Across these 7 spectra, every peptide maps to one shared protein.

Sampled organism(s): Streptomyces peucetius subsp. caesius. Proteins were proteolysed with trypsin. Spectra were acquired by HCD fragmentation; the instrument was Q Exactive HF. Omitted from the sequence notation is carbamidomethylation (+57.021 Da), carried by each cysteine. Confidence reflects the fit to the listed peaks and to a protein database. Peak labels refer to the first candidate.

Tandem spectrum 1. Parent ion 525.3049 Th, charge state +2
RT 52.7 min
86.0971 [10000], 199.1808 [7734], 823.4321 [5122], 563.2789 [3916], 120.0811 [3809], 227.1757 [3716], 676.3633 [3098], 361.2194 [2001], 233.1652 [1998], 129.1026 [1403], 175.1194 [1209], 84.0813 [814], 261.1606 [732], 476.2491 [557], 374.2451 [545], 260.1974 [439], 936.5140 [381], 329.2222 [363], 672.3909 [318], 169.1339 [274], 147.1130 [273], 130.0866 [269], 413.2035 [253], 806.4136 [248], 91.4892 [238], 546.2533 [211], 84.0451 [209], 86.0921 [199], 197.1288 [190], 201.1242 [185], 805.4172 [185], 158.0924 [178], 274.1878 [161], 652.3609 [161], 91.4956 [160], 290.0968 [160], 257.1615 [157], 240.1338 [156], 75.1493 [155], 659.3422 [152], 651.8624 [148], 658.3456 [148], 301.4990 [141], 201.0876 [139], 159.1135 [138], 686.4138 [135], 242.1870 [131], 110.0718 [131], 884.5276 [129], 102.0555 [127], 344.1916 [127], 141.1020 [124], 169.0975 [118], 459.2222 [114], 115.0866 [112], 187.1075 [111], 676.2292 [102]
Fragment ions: 175.1194 -> y1, 274.1878 -> y2, 361.2194 -> y3, 476.2491 -> y4, 563.2789 -> y5, 676.3633 -> y6, 823.4321 -> y7, 936.5140 -> y8, 227.1757 -> b2, 374.2451 -> b3, 158.0924 -> y1-NH3, 257.1615 -> y2-NH3, 344.1916 -> y3-NH3, 459.2222 -> y4-NH3, 546.2533 -> y5-NH3, 659.3422 -> y6-NH3, 805.4172 -> y7-H2O, 199.1808 -> a2, 159.1135 -> internal SV-CO, 169.0975 -> internal SV-H2O, 187.1075 -> internal SV, 201.1242 -> internal LS, 233.1652 -> internal LF-CO, 261.1606 -> internal LF, 290.0968 -> internal SDS, 86.0971 -> L/I immonium, 120.0811 -> F immonium
Putative peptide: LLFLSDSVR
Est. probability: 0.99

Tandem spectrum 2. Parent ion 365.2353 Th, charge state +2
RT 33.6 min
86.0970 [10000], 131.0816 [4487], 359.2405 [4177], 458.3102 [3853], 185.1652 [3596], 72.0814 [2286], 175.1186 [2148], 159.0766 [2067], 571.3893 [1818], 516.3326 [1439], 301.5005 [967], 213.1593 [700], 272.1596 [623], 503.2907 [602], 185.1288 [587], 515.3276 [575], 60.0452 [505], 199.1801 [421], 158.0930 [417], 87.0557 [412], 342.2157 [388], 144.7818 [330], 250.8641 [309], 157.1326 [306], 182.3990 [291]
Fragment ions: 175.1186 -> y1, 359.2405 -> y3, 458.3102 -> y4, 571.3893 -> y5, 159.0766 -> b2, 272.1596 -> b3, 158.0930 -> y1-NH3, 342.2157 -> y3-NH3, 60.0452 -> a1, 131.0816 -> a2, 157.1326 -> internal AL-CO, 185.1288 -> internal AL, 185.1652 -> internal LV-CO, 213.1593 -> internal LV, 72.0814 -> V immonium, 86.0970 -> L/I immonium
Putative peptide: SALVALR
Est. probability: 0.95

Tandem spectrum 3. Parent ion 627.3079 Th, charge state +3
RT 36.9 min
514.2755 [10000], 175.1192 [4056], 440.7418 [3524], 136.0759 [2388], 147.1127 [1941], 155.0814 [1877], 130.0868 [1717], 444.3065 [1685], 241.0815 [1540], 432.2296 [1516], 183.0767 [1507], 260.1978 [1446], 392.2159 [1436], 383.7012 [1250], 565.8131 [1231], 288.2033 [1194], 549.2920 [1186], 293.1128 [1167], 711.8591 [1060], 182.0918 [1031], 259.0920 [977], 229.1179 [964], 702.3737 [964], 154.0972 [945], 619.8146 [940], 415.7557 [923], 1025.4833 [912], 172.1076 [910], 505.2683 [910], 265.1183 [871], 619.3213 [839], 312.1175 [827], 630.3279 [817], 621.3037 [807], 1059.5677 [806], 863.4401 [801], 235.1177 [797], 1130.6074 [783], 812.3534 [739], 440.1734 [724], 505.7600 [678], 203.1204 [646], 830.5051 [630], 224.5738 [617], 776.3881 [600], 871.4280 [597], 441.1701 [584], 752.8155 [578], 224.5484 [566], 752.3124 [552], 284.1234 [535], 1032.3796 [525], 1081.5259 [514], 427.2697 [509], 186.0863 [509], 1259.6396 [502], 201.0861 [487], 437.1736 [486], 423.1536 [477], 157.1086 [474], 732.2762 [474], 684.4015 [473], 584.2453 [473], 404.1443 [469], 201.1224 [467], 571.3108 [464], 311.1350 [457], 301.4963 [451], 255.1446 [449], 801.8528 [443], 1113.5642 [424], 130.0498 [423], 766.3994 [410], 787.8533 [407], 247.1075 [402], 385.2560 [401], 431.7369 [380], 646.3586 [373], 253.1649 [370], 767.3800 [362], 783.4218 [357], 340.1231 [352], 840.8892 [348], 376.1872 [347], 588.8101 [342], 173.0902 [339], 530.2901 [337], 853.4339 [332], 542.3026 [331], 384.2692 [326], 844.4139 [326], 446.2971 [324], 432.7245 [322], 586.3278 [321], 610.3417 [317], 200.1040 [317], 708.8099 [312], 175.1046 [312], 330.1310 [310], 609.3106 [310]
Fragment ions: 147.1127 -> y1, 260.1978 -> y2, 446.2971 -> y4, 830.5051 -> y7, 415.7557 -> y7^2, 1059.5677 -> y10, 530.2901 -> y10^2, 1130.6074 -> y11, 565.8131 -> y11^2, 1259.6396 -> y12, 630.3279 -> y12^2, 711.8591 -> y13^2, 776.3881 -> y14^2, 840.8892 -> y15^2, 200.1040 -> b2, 130.0868 -> y1-NH3, 1113.5642 -> y11-NH3, 767.3800 -> y14-H2O^2, 182.0918 -> b2-H2O, 183.0767 -> b2-NH3, 311.1350 -> b3-H2O, 312.1175 -> b3-NH3, 440.1734 -> b4-H2O, 441.1701 -> b4-NH3, 732.2762 -> b6-H2O, 1032.3796 -> b10-H2O, 708.8099 -> b13-H2O^2, 752.3124 -> b14-H2O^2, 752.8155 -> b14-NH3^2, 801.8528 -> b15-H2O^2, 172.1076 -> a2, 621.3037 -> prec-H2O^3, 186.0863 -> internal AGG, 136.0759 -> Y immonium
Putative peptide: QAEEYEAGGDLRDSVLK
Est. probability: 0.99

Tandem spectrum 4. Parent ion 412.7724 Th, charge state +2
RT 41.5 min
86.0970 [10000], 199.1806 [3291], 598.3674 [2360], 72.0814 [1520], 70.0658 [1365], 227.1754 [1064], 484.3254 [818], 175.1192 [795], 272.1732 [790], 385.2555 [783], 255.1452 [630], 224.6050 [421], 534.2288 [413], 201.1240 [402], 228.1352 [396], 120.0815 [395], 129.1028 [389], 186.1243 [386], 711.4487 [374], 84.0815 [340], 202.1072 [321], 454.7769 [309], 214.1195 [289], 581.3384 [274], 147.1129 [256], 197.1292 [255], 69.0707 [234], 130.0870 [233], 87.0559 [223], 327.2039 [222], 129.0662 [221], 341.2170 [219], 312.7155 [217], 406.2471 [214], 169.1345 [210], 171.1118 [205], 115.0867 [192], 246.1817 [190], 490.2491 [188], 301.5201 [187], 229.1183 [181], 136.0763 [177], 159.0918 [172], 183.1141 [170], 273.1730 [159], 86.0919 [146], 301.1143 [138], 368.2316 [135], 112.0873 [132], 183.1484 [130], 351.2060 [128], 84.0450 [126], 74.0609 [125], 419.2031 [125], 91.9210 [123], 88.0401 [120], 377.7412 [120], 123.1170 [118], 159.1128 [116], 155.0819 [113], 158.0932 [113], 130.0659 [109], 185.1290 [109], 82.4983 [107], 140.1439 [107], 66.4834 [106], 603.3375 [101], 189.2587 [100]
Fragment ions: 175.1192 -> y1, 272.1732 -> y2, 385.2555 -> y3, 484.3254 -> y4, 598.3674 -> y5, 711.4487 -> y6, 227.1754 -> b2, 341.2170 -> b3, 158.0932 -> y1-NH3, 255.1452 -> y2-NH3, 368.2316 -> y3-NH3, 581.3384 -> y5-NH3, 199.1806 -> a2, 186.1243 -> internal NV-CO, 214.1195 -> internal NV, 228.1352 -> internal LN, 327.2039 -> internal LNV, 70.0658 -> P immonium, 72.0814 -> V immonium, 86.0970 -> L/I immonium, 87.0559 -> N immonium, 112.0873 -> R-NH3 immonium
Putative peptide: ILNVLPR
Est. probability: 0.99

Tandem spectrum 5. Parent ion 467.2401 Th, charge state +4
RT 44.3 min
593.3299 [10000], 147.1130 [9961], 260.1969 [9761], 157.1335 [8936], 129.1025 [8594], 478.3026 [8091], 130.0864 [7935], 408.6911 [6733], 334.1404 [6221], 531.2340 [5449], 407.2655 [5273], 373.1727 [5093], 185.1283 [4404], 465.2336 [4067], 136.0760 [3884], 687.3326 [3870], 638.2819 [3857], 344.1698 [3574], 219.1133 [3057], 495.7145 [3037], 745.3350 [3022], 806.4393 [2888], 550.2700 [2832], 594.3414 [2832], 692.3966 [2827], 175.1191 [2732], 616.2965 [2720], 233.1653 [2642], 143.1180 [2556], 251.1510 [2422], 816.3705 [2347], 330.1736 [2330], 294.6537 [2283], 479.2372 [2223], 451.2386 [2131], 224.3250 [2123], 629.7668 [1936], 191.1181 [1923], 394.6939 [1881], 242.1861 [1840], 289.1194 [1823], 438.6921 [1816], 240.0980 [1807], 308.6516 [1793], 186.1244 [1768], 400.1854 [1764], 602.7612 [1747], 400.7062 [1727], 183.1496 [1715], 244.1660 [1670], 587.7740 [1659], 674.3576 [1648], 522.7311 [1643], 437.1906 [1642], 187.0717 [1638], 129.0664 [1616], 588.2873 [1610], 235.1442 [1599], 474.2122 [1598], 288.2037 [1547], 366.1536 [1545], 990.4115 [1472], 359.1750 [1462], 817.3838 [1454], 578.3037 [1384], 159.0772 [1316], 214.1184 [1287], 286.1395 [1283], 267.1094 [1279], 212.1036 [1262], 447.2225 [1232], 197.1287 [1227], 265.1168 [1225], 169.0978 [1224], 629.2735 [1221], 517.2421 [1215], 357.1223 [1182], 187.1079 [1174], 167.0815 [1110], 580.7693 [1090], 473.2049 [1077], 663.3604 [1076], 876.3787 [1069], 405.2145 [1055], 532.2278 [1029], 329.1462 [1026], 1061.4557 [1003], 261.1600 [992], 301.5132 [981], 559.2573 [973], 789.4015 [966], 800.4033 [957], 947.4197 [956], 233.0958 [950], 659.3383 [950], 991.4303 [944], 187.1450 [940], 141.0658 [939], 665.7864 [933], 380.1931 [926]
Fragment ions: 147.1130 -> y1, 260.1969 -> y2, 407.2655 -> y3, 478.3026 -> y4, 593.3299 -> y5, 692.3966 -> y6, 806.4393 -> y7, 185.1283 -> b2, 550.2700 -> b6, 663.3604 -> b7, 465.2336 -> b9^2, 587.7740 -> b11^2, 129.1025 -> y1-H2O, 130.0864 -> y1-NH3, 242.1861 -> y2-H2O, 157.1335 -> a2, 286.1395 -> internal VDA, 329.1462 -> internal NVD, 334.1404 -> internal DAF, 366.1536 -> internal GGNH, 380.1931 -> internal LHE, 400.1854 -> internal NVDA, 447.2225 -> internal DAFL
Putative peptide: IAGGNHLHEMNVDAFLK
Est. probability: 0.99

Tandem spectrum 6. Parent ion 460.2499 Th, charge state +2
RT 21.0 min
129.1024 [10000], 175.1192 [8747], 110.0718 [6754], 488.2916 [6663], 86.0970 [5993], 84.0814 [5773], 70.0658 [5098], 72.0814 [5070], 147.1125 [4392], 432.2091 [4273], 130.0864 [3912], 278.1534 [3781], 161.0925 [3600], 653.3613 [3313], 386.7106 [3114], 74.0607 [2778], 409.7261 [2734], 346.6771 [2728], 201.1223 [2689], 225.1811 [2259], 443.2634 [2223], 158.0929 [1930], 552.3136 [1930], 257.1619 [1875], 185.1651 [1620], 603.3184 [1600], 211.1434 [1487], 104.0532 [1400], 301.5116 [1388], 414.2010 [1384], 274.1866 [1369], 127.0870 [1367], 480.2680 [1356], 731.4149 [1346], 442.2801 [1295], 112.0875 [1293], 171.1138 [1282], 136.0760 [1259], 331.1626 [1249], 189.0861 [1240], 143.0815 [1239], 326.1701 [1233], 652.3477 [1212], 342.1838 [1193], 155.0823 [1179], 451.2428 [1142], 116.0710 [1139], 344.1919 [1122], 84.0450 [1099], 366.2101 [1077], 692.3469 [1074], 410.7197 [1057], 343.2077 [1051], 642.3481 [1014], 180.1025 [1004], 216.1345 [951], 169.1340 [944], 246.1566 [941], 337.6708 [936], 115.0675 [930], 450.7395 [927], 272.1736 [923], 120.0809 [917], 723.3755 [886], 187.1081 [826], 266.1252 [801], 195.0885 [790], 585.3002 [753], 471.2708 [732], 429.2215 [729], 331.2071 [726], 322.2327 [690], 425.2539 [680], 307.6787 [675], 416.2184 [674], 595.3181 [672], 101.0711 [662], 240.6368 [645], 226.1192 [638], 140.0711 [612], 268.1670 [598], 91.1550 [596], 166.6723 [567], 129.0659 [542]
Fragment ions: 147.1125 -> y1, 278.1534 -> y2, 488.2916 -> y4, 603.3184 -> y5, 731.4149 -> y6, 366.2101 -> y6^2, 409.7261 -> y7^2, 189.0861 -> b2, 432.2091 -> b4, 642.3481 -> b6, 129.1024 -> y1-H2O, 130.0864 -> y1-NH3, 414.2010 -> b4-H2O, 74.0607 -> a1, 161.0925 -> a2, 451.2428 -> prec-H2O^2, 326.1701 -> internal DPL, 331.1626 -> internal SKD, 342.1838 -> internal PLM, 70.0658 -> P immonium, 84.0814 -> K-NH3 immonium, 86.0970 -> L/I immonium, 104.0532 -> M immonium
Putative peptide: TSKDPLMK
Est. probability: 0.99

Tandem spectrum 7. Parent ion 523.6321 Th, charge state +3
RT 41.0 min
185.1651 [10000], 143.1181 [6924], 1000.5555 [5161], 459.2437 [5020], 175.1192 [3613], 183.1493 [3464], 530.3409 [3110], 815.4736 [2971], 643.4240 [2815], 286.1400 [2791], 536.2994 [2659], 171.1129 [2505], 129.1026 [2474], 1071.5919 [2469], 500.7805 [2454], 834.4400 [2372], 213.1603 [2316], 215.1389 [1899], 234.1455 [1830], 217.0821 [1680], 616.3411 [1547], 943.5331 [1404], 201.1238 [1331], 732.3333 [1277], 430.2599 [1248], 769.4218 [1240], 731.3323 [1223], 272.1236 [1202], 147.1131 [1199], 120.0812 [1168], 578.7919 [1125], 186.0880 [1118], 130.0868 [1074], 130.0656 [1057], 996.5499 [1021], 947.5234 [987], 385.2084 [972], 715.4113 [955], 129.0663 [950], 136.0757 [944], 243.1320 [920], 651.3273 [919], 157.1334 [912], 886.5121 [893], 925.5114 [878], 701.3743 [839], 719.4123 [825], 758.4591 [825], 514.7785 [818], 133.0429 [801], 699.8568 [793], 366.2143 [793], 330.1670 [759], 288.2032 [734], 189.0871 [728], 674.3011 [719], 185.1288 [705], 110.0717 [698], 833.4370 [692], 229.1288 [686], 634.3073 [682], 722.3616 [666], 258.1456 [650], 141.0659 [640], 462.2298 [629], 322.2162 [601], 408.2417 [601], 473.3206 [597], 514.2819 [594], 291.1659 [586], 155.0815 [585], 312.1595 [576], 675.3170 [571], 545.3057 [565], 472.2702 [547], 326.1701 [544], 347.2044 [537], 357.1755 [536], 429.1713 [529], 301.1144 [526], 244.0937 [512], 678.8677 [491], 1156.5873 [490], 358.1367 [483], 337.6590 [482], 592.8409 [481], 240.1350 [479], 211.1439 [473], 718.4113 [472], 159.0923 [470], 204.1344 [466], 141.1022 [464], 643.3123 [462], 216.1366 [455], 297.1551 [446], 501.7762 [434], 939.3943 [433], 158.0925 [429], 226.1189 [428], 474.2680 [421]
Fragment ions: 175.1192 -> y1, 288.2032 -> y2, 473.3206 -> y4, 530.3409 -> y5, 643.4240 -> y6, 322.2162 -> y6^2, 758.4591 -> y7, 815.4736 -> y8, 408.2417 -> y8^2, 886.5121 -> y9, 943.5331 -> y10, 472.2702 -> y10^2, 1000.5555 -> y11, 500.7805 -> y11^2, 1071.5919 -> y12, 536.2994 -> y12^2, 592.8409 -> y13^2, 678.8677 -> y15^2, 213.1603 -> b2, 385.2084 -> b4, 158.0925 -> y1-NH3, 185.1651 -> a2, 186.0880 -> internal AGG, 244.0937 -> internal AGD, 272.1236 -> internal VGD, 286.1400 -> internal GDI, 301.1144 -> internal GAGD, 357.1755 -> internal GDIA
Putative peptide: LVGDIAGGAGDLGGKLR
Est. probability: 0.99
Looks chimeric with: SELVAALADR [z=2] - 217.0821 -> b2, 330.1670 -> b3, 474.2680 -> y4, 545.3057 -> y5, 616.3411 -> y6, 715.4113 -> y7

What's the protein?
M48 family metallopeptidase (OGH68_11715, A0ABY6I8A6).

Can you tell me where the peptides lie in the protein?
SALVALR (31-37), LLFLSDSVR (60-68), IAGGNHLHEMNVDAFLK (212-228), QAEEYEAGGDLRDSVLK (229-245), ILNVLPR (246-252), TSKDPLMK (309-316), LVGDIAGGAGDLGGKLR (317-333).

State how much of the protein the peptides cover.
82 of the 366 residues, or 22%.